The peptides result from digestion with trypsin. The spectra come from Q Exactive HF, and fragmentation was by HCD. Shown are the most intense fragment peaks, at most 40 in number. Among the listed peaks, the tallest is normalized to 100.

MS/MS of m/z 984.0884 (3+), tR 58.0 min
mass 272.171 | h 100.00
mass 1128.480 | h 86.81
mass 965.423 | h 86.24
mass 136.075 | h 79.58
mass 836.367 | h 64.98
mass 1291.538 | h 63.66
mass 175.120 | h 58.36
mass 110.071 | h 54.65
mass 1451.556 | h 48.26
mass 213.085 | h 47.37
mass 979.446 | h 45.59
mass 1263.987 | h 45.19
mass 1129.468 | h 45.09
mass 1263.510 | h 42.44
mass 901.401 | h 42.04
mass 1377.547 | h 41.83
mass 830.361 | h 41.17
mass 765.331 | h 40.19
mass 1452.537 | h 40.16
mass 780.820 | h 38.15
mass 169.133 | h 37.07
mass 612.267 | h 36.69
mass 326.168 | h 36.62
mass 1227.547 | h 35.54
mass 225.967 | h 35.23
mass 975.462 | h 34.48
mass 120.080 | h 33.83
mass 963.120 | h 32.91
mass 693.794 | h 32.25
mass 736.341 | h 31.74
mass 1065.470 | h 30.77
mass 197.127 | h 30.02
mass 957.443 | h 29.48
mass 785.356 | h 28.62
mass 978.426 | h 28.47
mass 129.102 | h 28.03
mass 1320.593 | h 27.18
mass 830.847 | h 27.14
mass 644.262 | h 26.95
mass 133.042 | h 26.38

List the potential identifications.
{"VPDLTEC[+57.0215]VHGDYLC[+57.0215]YYEAEM[+15.9949]QWR": "99%"}

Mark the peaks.
- imm(H), 110.071
- imm(C(cam)), 133.042
- imm(Y), 136.075
- a2+, 169.133
- y1+, 175.120
- b2+, 197.127
- internal PD, 213.085
- internal PDL, 326.168
- b11++, 612.267
- b12++, 693.794
- y5+, 765.331
- b14++, 830.361
- y6+, 836.367
- y7+, 965.423
- precursor-NH3+++, 978.426
- y8+, 1128.480
- y19++, 1263.510
- y9+, 1291.538
- y21++, 1377.547
- y10+, 1451.556

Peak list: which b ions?
b2, b11, b12 and b14.

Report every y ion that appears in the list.
y1, y5, y6, y7, y8, y9, y10, y19 and y21.

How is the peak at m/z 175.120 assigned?
mz=175.120; ion=y1+; description=the last residue (R), charge 1+